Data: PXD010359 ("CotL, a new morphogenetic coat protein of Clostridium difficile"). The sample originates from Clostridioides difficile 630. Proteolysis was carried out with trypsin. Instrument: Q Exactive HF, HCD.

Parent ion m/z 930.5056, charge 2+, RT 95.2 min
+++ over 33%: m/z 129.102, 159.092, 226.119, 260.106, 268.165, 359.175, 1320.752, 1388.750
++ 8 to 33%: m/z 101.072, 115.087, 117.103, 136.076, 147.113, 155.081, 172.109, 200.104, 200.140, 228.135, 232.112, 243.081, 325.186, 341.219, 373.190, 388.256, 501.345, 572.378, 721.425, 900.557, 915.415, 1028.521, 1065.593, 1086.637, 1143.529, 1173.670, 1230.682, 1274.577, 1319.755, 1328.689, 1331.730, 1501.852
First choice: VC(cam)VLGTGSWGSALALGLAK
ID confidence: 99%
Mods: carbamidomethylation on C2; Elemental formula: C83H138N22O24S; Theoretical neutral mass: 1858.9975 Da; Backbone bonds with an ion: 12 of 18; Source protein: Glycerol-3-phosphate dehydrogenase [NAD(P)+] (gpsA, Q182W5); Position in protein: 8-26; Neutral mass: 1858.997 Da; Residues the ladder does not order: V1-C2, G10-L13, G16-A18
Fragment ions:
ion	m/z
y1-H2O	129.102
y1	147.113
W immonium	159.092
y2-H2O	200.140
a2	232.112
b2	260.106
b3	359.175
int. C(cam)VL	373.190
y4	388.256
y5	501.345
y6	572.378
y10	900.557
y11	1086.637
y12	1173.670
y13	1230.682
y14	1331.730
y15	1388.750
y16	1501.852